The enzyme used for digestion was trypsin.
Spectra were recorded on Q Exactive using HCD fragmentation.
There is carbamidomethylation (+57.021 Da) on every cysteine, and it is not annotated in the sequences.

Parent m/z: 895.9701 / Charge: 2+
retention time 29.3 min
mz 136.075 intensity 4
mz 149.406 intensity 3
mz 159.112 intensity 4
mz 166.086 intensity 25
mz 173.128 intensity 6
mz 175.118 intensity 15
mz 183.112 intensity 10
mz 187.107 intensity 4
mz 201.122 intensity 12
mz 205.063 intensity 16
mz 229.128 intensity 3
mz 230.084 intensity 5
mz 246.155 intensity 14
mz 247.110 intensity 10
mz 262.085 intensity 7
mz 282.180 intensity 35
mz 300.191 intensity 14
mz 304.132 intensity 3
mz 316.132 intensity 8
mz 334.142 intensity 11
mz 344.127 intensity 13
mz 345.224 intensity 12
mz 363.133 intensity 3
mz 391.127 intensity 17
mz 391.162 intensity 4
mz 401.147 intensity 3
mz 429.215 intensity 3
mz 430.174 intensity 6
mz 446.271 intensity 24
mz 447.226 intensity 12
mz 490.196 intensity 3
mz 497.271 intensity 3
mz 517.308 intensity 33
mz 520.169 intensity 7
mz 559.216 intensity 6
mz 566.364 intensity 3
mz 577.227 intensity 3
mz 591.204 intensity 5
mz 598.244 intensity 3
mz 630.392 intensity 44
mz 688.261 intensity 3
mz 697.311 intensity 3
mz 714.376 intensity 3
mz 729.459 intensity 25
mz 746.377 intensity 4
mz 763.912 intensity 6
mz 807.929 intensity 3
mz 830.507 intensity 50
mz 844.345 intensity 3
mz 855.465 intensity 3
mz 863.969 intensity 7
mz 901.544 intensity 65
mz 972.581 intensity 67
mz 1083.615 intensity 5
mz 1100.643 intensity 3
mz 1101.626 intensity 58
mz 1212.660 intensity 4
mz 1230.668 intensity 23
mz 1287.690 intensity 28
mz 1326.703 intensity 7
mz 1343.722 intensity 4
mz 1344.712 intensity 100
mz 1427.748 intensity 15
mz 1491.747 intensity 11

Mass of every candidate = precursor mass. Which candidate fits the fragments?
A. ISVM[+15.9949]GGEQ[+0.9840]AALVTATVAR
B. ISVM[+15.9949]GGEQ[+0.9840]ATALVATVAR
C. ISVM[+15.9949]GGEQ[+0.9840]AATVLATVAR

C, sequence ISVM[+15.9949]GGEQ[+0.9840]AATVLATVAR. b and y ions matched: 17 for A, 17 for B and 19 for C.

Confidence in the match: 0.99
Assignments: 159.112 [internal SV-CO] | 173.128 [a2] | 175.118 [y1] | 183.112 [b2-H2O] | 187.107 [internal SV] | 201.122 [b2] | 205.063 [internal M[+15.9949]G] | 229.128 [y2-NH3] | 246.155 [y2] | 247.110 [internal VM[+15.9949]] | 262.085 [internal M[+15.9949]GG] | 282.180 [b3-H2O] | 300.191 [b3] | 304.132 [internal VM[+15.9949]G] | 316.132 [internal SVM[+15.9949]-H2O] | 334.142 [internal SVM[+15.9949]] | 345.224 [y3] | 391.127 [internal M[+15.9949]GGE] | 391.162 [internal SVM[+15.9949]G] | 429.215 [b4-H2O] | 446.271 [y4] | 447.226 [b4] | 497.271 [b6-CH4SO] | 517.308 [y5] | 630.392 [y6] | 714.376 [y15-CH4SO 2+] | 729.459 [y7] | 746.377 [y15 2+] | 830.507 [y8] | 863.969 [p-CH4SO 2+] | 901.544 [y9] | 972.581 [y10] | 1083.615 [y11-H2O] | 1101.626 [y11] | 1212.660 [y12-H2O] | 1230.668 [y12] | 1287.690 [y13] | 1326.703 [y14-H2O] | 1344.712 [y14] | 1427.748 [y15-CH4SO] | 1491.747 [y15]